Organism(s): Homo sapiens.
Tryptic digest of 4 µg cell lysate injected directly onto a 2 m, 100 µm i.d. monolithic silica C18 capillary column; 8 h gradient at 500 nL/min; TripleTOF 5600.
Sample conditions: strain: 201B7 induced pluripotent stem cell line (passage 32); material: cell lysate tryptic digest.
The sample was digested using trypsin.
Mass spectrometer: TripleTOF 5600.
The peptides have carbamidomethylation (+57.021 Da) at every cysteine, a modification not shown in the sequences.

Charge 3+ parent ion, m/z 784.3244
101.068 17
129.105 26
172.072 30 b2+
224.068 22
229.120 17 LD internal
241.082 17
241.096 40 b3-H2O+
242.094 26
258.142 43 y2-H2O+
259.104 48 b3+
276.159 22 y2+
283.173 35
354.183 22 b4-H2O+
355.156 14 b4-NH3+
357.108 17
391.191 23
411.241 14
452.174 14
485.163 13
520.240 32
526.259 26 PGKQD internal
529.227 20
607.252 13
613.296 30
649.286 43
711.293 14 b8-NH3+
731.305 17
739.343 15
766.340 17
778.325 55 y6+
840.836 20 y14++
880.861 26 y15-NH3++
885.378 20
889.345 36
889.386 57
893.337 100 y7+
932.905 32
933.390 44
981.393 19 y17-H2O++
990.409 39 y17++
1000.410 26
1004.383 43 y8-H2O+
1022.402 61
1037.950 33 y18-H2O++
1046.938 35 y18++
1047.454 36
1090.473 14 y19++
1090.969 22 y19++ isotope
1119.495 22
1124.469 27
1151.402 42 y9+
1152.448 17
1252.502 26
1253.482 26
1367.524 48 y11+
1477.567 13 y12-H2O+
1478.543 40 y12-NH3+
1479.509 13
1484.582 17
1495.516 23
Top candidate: NGSLDSPGKQDTEEDEEEDEK
Estimated probability: 0.90
Precursor mass error: -2.3 ppm; Explained intensity: 48%; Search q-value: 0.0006; Protein match: Nuclear migration protein nudC (NUDC, Q9Y266); Position in protein: 134-154; Observed mass: 2349.951 Da; Residues whose order the peaks leave open: N1-G2, D5-P7, G8-Q10, D11-T12, E16-D19, E20-K21